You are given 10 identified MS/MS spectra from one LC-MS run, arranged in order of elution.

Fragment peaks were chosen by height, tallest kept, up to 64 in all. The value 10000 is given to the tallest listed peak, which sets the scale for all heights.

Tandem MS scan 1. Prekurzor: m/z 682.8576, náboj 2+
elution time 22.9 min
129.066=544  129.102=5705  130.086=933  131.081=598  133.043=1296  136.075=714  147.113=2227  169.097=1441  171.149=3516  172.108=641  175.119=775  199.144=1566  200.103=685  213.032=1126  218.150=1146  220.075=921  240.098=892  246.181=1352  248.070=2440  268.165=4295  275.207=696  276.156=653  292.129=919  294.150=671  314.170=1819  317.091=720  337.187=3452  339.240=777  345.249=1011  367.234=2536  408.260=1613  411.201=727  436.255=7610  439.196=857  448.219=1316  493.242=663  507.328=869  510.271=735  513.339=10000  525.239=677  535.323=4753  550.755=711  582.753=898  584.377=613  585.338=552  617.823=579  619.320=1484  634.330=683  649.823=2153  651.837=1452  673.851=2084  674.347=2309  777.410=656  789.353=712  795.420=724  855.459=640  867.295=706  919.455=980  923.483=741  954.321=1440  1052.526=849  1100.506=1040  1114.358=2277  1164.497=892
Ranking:
* QALEQYEEVKK | 90%
Modifications: none
Chemical formula: C60H97N15O21
Calculated monoisotopic mass: 1363.6983 Da
Observed mass: 1363.701 Da
Residues the ladder does not order: Q1-A2, Y6-V9
Fragment annotation: y1+ (147.113), y2+ (275.207), y6+ (795.420), y7+ (923.483), y8+ (1052.526), b2+ (200.103), y1-H2O+ (129.102), y1-NH3+ (130.086), y6-H2O+ (777.410), a2+ (172.108), precursor-H2O++ (673.851), precursor-NH3++ (674.347), immonium Y (136.075)

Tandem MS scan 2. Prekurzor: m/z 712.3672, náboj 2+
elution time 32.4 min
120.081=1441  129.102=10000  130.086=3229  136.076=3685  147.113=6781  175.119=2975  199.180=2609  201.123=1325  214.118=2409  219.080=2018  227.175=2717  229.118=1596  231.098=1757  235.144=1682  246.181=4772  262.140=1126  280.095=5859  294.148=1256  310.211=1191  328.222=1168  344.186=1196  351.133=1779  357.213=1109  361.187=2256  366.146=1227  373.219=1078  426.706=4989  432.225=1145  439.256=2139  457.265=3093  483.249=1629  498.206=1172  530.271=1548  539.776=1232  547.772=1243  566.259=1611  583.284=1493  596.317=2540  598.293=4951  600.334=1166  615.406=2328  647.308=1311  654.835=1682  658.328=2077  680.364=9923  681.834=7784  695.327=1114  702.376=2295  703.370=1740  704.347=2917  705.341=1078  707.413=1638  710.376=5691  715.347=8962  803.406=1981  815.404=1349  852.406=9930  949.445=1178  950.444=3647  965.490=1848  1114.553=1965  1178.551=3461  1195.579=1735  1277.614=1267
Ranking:
* RTPVM(+15.99)EGYVEVK | 90%
Modifications: oxidation on M5
Chemical formula: C62H102N16O20S
Calculated monoisotopic mass: 1422.7177 Da
Observed mass: 1422.720 Da
Residues the ladder does not order: R1-Y8, V9-E10
Fragment annotation: y1+ (147.113), y2+ (246.181), b8+ (950.444), b10+ (1178.551), b11+ (1277.614), y1-H2O+ (129.102), y1-NH3+ (130.086), y3-H2O+ (357.213), y4-NH3+ (457.265), b10-CH4SO+ (1114.553), precursor-CH4SO++ (680.364), immonium Y (136.076)

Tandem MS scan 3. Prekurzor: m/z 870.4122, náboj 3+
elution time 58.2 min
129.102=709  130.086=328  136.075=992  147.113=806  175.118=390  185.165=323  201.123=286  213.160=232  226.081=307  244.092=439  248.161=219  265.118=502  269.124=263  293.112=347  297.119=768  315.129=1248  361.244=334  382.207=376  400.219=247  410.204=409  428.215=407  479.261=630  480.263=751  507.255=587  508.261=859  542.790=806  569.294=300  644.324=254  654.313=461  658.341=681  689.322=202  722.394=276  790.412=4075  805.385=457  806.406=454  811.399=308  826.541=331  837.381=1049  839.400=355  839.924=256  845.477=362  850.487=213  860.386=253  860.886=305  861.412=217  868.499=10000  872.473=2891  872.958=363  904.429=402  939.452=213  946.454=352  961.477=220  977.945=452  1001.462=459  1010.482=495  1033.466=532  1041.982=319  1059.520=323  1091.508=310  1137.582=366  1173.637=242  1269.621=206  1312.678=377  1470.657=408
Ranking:
* ENALVQM(+15.99)ADGNQAQLAM(+15.99)SHLNGHK | 90%
Modifications: oxidation on M7 and oxidation on M17
Chemical formula: C106H173N35O38S2
Calculated monoisotopic mass: 2608.2122 Da
Observed mass: 2608.215 Da
Residues the ladder does not order: E1-N2, A8-D9, G10-L15, M17-H23
Fragment annotation: y1+ (147.113), y8+ (939.452), y9+ (1010.482), y15++ (811.399), y17++ (904.429), y18++ (977.945), y19++ (1041.982), y20++ (1091.508), b2+ (244.092), b3+ (315.129), b4+ (428.215), y1-H2O+ (129.102), y1-NH3+ (130.086), y19-NH3++ (1033.466), b2-H2O+ (226.081), b3-H2O+ (297.119), b4-H2O+ (410.204), a4+ (400.219)

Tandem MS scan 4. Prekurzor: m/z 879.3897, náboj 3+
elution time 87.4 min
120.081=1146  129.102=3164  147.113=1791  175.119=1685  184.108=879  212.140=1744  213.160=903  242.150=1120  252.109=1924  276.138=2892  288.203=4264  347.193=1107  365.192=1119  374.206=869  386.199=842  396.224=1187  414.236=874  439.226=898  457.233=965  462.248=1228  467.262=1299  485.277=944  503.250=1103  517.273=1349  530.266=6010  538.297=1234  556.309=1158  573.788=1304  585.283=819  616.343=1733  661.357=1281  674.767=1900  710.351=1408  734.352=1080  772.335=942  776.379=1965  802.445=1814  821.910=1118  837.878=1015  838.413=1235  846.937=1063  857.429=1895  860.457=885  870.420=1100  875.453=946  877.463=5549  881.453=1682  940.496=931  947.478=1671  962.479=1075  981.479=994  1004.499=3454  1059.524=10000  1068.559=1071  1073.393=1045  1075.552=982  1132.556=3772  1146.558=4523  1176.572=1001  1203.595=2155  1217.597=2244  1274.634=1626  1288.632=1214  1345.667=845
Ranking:
* M(+15.99)KPPAAC(+57.02)AGDM(+15.99)ADAASPC(+57.02)SVVNDLR | 99%
Modifications: oxidation on M1, carbamidomethylation on C7, oxidation on M11 and carbamidomethylation on C18
Chemical formula: C105H174N32O39S4
Calculated monoisotopic mass: 2635.1499 Da
Observed mass: 2635.147 Da
Residues the ladder does not order: M1-K2, P3-D13, S19-V20, N22-D23
Fragment annotation: y1+ (175.119), y2+ (288.203), y4+ (517.273), y5+ (616.343), y7+ (802.445), y8+ (962.479), y9+ (1059.524), y9++ (530.266), y10+ (1146.558), y10++ (573.788), y11+ (1217.597), y12+ (1288.632), b2+ (276.138), b13++ (674.767), y3-NH3+ (386.199), b2-CH4SO+ (212.140)
Probable second peptide in the scan: VAAATAAAGAGPAM(+15.99)AVWTR (2+), giving b3+ (242.150), b5+ (414.236), y3+ (462.248), b7+ (556.309), y8+ (947.478), y9+ (1004.499), y11+ (1132.556), y12+ (1203.595), y13+ (1274.634), y14+ (1345.667)

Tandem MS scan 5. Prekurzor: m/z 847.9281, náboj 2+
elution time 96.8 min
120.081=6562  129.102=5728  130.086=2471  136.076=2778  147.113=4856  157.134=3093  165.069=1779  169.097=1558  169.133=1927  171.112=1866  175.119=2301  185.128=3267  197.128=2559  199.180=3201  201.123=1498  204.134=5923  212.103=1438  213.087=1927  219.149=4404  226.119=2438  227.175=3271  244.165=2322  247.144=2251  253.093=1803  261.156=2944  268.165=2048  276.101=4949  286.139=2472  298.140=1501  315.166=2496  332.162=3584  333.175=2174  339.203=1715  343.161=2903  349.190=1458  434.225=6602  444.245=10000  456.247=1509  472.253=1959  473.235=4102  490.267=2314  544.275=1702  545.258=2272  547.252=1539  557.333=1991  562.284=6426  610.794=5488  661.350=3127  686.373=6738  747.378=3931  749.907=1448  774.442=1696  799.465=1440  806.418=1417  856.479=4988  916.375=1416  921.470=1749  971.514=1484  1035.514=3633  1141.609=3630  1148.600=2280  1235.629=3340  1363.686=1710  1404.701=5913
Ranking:
* ALM(+15.99)QSLNM(+15.99)LVQTEGK | 99%
Modifications: oxidation on M3 and oxidation on M8
Chemical formula: C70H123N19O25S2
Calculated monoisotopic mass: 1693.8379 Da
Observed mass: 1693.842 Da
Residues the ladder does not order: A1-L2
Fragment annotation: y1+ (147.113), y2+ (204.134), y3+ (333.175), y4+ (434.225), y5+ (562.284), y6+ (661.350), y7+ (774.442), y8+ (921.470), y9+ (1035.514), y10+ (1148.600), y11+ (1235.629), y12+ (1363.686), b2+ (185.128), b3+ (332.162), b5+ (547.252), y1-H2O+ (129.102), y1-NH3+ (130.086), y3-H2O+ (315.166), y5-H2O+ (544.275), y5-NH3+ (545.258), y9-CH4SO+ (971.514), b3-CH4SO+ (268.165), a2+ (157.134)

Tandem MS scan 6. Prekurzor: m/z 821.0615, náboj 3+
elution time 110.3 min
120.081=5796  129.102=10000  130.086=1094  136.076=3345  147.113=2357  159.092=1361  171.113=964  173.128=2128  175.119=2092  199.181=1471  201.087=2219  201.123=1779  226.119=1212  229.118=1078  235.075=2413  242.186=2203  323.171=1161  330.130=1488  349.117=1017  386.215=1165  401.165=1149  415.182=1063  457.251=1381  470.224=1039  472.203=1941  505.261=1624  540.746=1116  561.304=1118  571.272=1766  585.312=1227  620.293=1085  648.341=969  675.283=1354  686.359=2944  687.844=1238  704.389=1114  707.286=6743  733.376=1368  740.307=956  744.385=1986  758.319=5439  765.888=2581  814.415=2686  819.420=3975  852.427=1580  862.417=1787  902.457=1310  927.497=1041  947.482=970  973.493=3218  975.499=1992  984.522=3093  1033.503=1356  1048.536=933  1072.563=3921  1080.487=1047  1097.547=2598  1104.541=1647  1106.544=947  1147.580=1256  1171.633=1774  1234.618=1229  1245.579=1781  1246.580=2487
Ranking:
* ERGWNDPPQFSYGLQTQAGGPR | 99%
Modifications: none
Chemical formula: C108H157N33O34
Calculated monoisotopic mass: 2460.1571 Da
Observed mass: 2460.163 Da
Residues the ladder does not order: E1-D6, P7-Q9, G19-P21
Fragment annotation: y1+ (175.119), y4+ (386.215), y5+ (457.251), y6+ (585.312), y7+ (686.359), y8+ (814.415), y9+ (927.497), y10+ (984.522), y11+ (1147.580), y12+ (1234.618), y16++ (852.427), b6+ (758.319), b9+ (1080.487), b9++ (540.746), b6-H2O+ (740.307), int(PPQ) (323.171), immonium F (120.081), immonium Y (136.076), immonium W (159.092)

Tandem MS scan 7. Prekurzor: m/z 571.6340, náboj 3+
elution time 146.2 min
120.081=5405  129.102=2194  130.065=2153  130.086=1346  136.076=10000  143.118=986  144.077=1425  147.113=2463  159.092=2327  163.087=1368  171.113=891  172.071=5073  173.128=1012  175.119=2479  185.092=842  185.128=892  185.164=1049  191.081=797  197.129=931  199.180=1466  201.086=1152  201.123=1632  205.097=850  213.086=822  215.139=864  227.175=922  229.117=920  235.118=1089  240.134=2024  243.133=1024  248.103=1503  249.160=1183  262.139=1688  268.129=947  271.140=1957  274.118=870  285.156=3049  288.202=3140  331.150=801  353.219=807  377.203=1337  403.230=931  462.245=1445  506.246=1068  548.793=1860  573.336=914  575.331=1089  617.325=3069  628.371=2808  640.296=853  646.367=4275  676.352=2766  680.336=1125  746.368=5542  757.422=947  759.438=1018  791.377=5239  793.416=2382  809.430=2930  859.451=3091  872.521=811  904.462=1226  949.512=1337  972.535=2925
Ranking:
* HPNILAYIDGLETEK | 99%
Modifications: none
Chemical formula: C77H121N19O25
Calculated monoisotopic mass: 1711.8781 Da
Observed mass: 1711.880 Da
Residues the ladder does not order: H1-P2, N3-I4, G10-L11, T13-E14
Fragment annotation: y1+ (147.113), y3+ (377.203), y4+ (506.246), y6+ (676.352), y7+ (791.377), y8+ (904.462), b2+ (235.118), b4+ (462.245), b5+ (575.331), b6+ (646.367), b7+ (809.430), y1-H2O+ (129.102), y1-NH3+ (130.086), y11-H2O++ (617.325), b3-H2O+ (331.150), immonium Y (136.076)

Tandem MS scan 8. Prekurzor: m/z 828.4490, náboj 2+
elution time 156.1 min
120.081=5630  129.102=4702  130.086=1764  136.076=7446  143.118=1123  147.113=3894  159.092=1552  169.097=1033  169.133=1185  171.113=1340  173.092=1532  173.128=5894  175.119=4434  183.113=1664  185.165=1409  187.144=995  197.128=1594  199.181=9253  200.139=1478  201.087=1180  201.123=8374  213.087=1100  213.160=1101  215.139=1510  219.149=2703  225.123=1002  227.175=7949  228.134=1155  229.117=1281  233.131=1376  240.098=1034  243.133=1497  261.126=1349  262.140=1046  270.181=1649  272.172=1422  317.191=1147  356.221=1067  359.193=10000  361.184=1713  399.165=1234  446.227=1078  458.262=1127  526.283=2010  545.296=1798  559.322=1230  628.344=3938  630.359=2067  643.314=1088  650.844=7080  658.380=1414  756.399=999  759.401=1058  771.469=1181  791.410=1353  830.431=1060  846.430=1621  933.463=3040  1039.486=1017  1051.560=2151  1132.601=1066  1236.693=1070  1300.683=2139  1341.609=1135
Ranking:
* LLEPADM(+15.99)VLLSVPDK | 99%
Modifications: oxidation on M7
Chemical formula: C74H126N16O24S
Calculated monoisotopic mass: 1654.8852 Da
Observed mass: 1654.883 Da
Residues the ladder does not order: P4-A5, D6-V8
Fragment annotation: y1+ (147.113), y2+ (262.140), y3+ (359.193), y4+ (458.262), y5+ (545.296), y6+ (658.380), y7+ (771.469), y10+ (1132.601), y12+ (1300.683), y12++ (650.844), b2+ (227.175), b3+ (356.221), y1-H2O+ (129.102), y1-NH3+ (130.086), y12-CH4SO+ (1236.693), a2+ (199.181), int(PADM(+15.99)VL) (643.314)

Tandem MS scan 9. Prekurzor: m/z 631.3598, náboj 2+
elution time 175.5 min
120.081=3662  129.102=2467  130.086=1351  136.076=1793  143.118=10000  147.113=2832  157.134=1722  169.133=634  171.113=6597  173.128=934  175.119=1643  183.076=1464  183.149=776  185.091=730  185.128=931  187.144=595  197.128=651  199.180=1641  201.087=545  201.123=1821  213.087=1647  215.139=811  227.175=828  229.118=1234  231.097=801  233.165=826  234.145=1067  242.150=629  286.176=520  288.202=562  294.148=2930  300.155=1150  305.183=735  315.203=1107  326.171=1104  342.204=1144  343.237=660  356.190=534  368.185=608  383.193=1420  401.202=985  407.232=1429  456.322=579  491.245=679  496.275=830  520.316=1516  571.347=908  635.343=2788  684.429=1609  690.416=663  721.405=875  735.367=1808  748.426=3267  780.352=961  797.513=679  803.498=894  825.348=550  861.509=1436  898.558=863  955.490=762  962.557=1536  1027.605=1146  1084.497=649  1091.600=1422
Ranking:
* AVETLLDLIM(+15.99)K | 99%
Modifications: oxidation on M10
Chemical formula: C56H100N12O18S
Calculated monoisotopic mass: 1260.6999 Da
Observed mass: 1260.705 Da
Residues the ladder does not order: A1-V2
Fragment annotation: y1+ (147.113), y2+ (294.148), y3+ (407.232), y4+ (520.316), y5+ (635.343), y6+ (748.426), y7+ (861.509), y8+ (962.557), y9+ (1091.600), b2+ (171.113), b3+ (300.155), b4+ (401.202), y1-H2O+ (129.102), y1-NH3+ (130.086), y3-CH4SO+ (343.237), y5-CH4SO+ (571.347), y6-CH4SO+ (684.429), y7-CH4SO+ (797.513), y8-CH4SO+ (898.558), y9-CH4SO+ (1027.605), b4-H2O+ (383.193), b5-H2O+ (496.275), a2+ (143.118), int(TL-CO) (187.144), int(TL-H2O) (197.128), int(LL-CO) (199.180), int(VE-CO) (201.123), int(ET-H2O) (213.087), int(TL) (215.139), int(LL) (227.175), int(VE) (229.118), int(ET) (231.097), int(LLD) (342.204)

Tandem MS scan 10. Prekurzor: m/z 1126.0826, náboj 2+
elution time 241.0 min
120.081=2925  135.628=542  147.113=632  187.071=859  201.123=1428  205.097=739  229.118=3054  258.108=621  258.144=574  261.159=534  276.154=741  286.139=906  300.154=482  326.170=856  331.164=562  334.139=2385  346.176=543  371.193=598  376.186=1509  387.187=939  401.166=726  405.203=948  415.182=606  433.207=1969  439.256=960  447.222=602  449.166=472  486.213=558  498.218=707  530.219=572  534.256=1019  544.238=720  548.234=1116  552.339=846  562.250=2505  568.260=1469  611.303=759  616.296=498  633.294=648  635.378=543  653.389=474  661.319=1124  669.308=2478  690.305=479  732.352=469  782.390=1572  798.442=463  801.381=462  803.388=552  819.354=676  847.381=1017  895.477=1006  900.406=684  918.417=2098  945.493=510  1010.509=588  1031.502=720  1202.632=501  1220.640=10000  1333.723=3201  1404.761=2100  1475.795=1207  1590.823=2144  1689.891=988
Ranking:
* DLFGEVDAALPLDILTYEEK | 90%
Modifications: none
Chemical formula: C103H159N21O35
Calculated monoisotopic mass: 2250.1307 Da
Observed mass: 2250.151 Da
Residues the ladder does not order: D1-L2, P11-L12, Y17-E18
Fragment annotation: y1+ (147.113), y2+ (276.154), y4+ (568.260), y5+ (669.308), y6+ (782.390), y7+ (895.477), y8+ (1010.509), y10+ (1220.640), y11+ (1333.723), y12+ (1404.761), y13+ (1475.795), y14+ (1590.823), y15+ (1689.891), b2+ (229.118), b3+ (376.186), b4+ (433.207), b5+ (562.250), b6+ (661.319), b8+ (847.381), b9+ (918.417), b10+ (1031.502), y2-H2O+ (258.144), y3-H2O+ (387.187), y10-H2O+ (1202.632), b5-H2O+ (544.238), b9-H2O+ (900.406), a2+ (201.123), a5+ (534.256), int(GE) (187.071), int(FG) (205.097), int(DAA) (258.108), int(LF) (261.159), int(GEV) (286.139), int(PLD) (326.170), int(FGE) (334.139), int(DAAL) (371.193), int(GEVD) (401.166), int(EVDA) (415.182), int(LPLD) (439.256), int(LFGE) (447.222), int(PLDIL) (552.339), int(PLDILT) (653.389), immonium F (120.081)

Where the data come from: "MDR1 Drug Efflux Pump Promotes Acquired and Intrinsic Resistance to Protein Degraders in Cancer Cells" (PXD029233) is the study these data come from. Sample origin: Homo sapiens. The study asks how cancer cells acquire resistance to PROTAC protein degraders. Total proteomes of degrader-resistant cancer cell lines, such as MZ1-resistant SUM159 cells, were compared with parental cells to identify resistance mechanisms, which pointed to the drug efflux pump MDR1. Cells lysed in HEPES/4% SDS; LysC and trypsin digestion; C18 and PGC cleanup; label-free nanoLC on a 50 cm C18 column with a 305 min gradient; Q Exactive or Q Exactive Plus, top-15 data-dependent acquisition. Sample conditions: strain: SUM159; material: cancer cells; resistance: MZ1-resistant; extract: total proteome. Protein digestion was performed with trypsin. Fragmentation mode: HCD.